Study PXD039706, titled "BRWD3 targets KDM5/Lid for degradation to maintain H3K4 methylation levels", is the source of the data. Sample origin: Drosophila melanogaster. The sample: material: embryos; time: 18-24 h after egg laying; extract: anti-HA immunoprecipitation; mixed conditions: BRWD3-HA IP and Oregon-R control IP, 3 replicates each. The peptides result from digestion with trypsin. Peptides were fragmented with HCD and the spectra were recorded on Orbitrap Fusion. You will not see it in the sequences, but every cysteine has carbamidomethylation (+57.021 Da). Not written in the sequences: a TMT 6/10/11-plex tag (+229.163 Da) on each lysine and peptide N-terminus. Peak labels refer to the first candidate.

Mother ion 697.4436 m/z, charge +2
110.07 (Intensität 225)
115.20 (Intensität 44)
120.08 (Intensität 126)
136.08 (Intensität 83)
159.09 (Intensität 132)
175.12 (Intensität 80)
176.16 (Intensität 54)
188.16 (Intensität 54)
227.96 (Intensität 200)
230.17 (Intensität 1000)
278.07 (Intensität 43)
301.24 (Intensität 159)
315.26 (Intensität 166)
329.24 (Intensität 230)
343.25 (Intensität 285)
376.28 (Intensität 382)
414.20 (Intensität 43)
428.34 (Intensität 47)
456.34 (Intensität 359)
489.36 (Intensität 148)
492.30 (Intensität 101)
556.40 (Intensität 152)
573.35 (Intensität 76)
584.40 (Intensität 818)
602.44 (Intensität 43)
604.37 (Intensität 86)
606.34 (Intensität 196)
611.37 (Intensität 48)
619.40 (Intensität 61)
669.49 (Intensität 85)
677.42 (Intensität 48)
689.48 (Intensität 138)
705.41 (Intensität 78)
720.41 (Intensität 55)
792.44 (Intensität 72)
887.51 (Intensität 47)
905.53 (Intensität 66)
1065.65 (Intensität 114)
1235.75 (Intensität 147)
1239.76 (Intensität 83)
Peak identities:
imm(Y) 136.08
tag ion 230.17
a1 301.24
b1 329.24
y1 376.28
y2 489.36
b2 492.30
y3 602.44
b3 606.34
a4 677.42
y4 689.48
b4 705.41
b5 792.44
b6-H2O 887.51
b6 905.53
y7 1065.65
Likeliest peptide: VYNVSLLK [secure, 99%]
Calculated monoisotopic mass: 1392.8746 Da; Cleavages seen: 7 of 7; Observed mass: 1392.873 Da; Residues whose order the peaks leave open: none